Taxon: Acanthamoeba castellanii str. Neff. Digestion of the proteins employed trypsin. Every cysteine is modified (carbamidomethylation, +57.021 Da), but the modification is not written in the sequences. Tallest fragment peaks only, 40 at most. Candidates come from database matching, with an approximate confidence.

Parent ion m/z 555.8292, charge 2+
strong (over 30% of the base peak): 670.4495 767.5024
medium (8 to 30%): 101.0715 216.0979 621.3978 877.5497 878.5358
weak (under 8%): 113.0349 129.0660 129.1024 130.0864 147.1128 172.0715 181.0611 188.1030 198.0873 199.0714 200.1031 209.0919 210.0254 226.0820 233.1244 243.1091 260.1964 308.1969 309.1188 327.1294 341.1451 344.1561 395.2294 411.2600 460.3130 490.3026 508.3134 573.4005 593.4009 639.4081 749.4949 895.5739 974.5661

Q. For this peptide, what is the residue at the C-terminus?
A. K (lysine).

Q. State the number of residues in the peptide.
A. 10 residues.

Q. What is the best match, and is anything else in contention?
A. TNQPPLSLIK
How sure: firm, 99%
Next best: none

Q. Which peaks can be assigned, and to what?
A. 147.11 = y1, 260.20 = y2, 460.31 = y4, 573.40 = y5, 670.45 = y6, 767.50 = y7, 216.10 = b2, 344.16 = b3, 129.10 = y1-H2O, 130.09 = y1-NH3, 749.49 = y7-H2O, 877.55 = y8-H2O, 878.54 = y8-NH3, 198.09 = b2-H2O, 199.07 = b2-NH3, 327.13 = b3-NH3, 188.10 = a2, 243.11 = internal NQ, 308.20 = internal PPL, 395.23 = internal PPLS, 411.26 = internal PLSL, 508.31 = internal PPLSL, 621.40 = internal PPLSLI, 101.07 = imm(Q)

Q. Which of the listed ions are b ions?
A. b2 and b3.

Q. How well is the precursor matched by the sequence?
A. theoretical_mz=555.8295; error=-0.6 ppm.

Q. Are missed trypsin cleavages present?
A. No missed sites.